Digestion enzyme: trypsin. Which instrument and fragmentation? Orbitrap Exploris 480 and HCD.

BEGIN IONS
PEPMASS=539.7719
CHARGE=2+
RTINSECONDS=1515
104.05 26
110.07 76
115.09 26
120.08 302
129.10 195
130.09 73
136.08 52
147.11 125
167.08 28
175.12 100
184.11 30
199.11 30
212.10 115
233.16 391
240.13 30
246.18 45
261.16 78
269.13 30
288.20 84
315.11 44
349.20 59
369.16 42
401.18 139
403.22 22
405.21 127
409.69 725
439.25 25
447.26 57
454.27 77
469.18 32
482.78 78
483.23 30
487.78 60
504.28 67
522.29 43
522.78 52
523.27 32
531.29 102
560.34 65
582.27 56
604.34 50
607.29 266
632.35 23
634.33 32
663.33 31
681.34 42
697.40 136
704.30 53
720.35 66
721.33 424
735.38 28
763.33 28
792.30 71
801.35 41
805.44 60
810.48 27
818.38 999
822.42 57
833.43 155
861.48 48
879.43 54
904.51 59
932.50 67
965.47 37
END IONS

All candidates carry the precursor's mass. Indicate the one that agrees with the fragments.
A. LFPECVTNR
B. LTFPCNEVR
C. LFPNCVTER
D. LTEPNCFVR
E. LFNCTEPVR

C: LFPNCVTER. Matching b and y ions: 7 for A, 4 for B, 9 for C, 3 for D and 6 for E.

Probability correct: 0.99
Assigned peaks:
120.08,imm. F
175.12,y1
184.11,internal-PN-CO
212.10,internal-PN
233.16,a2
261.16,b2
315.11,internal-PNC
401.18,y7-NH3^2
405.21,y3
409.69,y7^2
483.23,y8^2
504.28,y4
607.29,y5
704.30,y6-NH3
721.33,y6
801.35,y7-NH3
818.38,y7
Probably co-isolated: HMEAIVLSMTAKER (3+, m/z 539.29): b4 469.18, b5 582.27, y5 604.34, b6 681.34, y6 735.38, y7 822.42